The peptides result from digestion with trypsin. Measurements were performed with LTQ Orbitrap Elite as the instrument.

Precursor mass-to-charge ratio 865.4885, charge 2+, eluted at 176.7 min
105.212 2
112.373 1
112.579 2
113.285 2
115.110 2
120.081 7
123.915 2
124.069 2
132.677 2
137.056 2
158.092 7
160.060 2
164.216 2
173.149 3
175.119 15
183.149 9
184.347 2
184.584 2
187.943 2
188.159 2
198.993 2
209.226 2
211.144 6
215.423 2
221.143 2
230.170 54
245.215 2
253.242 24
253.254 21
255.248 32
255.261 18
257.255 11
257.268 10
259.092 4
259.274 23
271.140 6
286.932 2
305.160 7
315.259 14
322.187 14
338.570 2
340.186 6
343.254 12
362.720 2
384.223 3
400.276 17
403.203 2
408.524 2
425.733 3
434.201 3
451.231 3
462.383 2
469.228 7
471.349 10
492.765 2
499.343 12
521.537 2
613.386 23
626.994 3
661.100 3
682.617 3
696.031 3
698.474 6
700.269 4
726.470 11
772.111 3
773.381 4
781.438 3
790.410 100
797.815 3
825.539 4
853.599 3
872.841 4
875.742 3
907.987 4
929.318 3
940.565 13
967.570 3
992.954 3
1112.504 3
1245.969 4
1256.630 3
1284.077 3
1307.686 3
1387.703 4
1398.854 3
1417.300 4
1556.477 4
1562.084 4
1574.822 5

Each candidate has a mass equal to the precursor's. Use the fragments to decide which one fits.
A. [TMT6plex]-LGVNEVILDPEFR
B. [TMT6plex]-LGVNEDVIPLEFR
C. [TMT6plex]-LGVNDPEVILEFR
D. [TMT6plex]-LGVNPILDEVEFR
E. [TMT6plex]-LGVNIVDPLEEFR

The answer is E. The counts of b and y ions that match are 8 for A, 8 for B, 8 for C, 8 for D and 11 for E.

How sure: very strong, 99%
Fragment ions: {"175.119": "y1", "322.187": "y2", "451.231": "y3", "790.410": "y6", "343.254": "b1", "400.276": "b2", "499.343": "b3", "613.386": "b4", "726.470": "b5", "825.539": "b6", "940.565": "b7", "158.092": "y1-NH3", "305.160": "y2-NH3", "434.201": "y3-NH3", "773.381": "y6-NH3", "315.259": "a1", "471.349": "a3", "698.474": "a5", "183.149": "int. PL-CO", "211.144": "int. PL", "259.092": "int. EE", "271.140": "int. GVN", "340.186": "int. PLE", "384.223": "int. GVNI", "469.228": "int. PLEE", "120.081": "immonium F", "230.170": "whole tag"}